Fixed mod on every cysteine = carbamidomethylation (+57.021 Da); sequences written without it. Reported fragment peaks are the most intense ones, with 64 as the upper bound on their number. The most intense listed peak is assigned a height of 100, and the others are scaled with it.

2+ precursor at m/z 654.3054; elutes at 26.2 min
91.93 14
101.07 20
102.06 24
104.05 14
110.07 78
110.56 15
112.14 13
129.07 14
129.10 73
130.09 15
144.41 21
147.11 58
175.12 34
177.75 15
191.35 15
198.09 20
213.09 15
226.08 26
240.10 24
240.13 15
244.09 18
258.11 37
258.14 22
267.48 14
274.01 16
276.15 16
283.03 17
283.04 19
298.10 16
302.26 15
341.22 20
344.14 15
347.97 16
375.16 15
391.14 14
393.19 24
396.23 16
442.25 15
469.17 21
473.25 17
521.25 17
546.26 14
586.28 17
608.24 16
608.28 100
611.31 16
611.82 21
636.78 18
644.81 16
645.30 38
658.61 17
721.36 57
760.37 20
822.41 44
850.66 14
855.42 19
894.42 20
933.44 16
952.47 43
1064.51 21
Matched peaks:
175.12,y1 +R
393.19,y3 +SM
521.25,y4 +Q
608.28,y5 +S
721.36,y6 +L
822.41,y7 +T
1064.51,y9 +NQ
244.09,b2 +QD
933.44,y8-NH3
226.08,b2-H2O
469.17,b4-NH3
101.07,a1
645.30,precursor-H2O 2+
104.05,M immonium
Likeliest peptide: QDNQTLSQSMR
Estimated probability: 99%
Modified residues: none; Explained intensity: 32%; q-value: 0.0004; Source protein: Vesicle transport protein USE1 (USE1, A0A671YSC5); Residues: 194-204; Species: Sparus aurata; Measured neutral mass: 1306.596 Da; Order taken from the database: Q1-D2, N3-Q4, S9-M10

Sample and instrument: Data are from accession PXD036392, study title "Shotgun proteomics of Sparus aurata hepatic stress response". The specimen is from Sparus aurata. Sample conditions: material: liver; trial: net handling; time: 45 days. Proteins were proteolysed with trypsin. The experiment used Q Exactive as its mass spectrometer.